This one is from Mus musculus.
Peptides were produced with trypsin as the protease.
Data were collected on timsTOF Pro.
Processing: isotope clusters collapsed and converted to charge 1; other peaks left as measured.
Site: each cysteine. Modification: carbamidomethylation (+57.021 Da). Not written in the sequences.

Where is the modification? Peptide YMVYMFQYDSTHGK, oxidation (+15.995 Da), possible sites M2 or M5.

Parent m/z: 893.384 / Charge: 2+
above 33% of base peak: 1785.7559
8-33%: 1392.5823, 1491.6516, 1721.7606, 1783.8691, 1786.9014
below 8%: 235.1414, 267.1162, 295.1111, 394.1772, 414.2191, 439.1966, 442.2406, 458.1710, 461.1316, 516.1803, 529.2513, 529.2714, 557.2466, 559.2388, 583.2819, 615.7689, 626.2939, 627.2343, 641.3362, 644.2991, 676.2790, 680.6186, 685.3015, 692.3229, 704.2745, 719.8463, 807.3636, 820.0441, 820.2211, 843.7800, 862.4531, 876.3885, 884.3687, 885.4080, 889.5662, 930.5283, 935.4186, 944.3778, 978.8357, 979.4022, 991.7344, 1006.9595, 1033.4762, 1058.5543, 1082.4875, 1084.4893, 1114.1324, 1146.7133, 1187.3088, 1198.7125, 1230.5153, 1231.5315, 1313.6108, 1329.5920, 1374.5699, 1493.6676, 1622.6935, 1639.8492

With the modification at M5, the peptide reads YMVYM[+15.9949]FQYDSTHGK. Ion evidence (b2 at 295.1111, y11 at 1392.5823 and y12 at 1491.6516) fits M5, not M2.

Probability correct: 99%
Explained peaks: 267.1162: a2; 295.1111: b2; 394.1772: b3; 439.1966: internal FQY; 442.2406: y4; 458.1710: internal YM[+15.9949]F; 529.2714: y5; 557.2466: b4; 626.2939: y6-H2O; 644.2991: y6; 676.2790: a5; 704.2745: b5; 807.3636: y7; 884.3687: prec-H2O(2+); 935.4186: y8; 979.4022: b7; 1082.4875: y9; 1374.5699: y11-H2O; 1392.5823: y11; 1491.6516: y12; 1622.6935: y13; 1785.7559: prec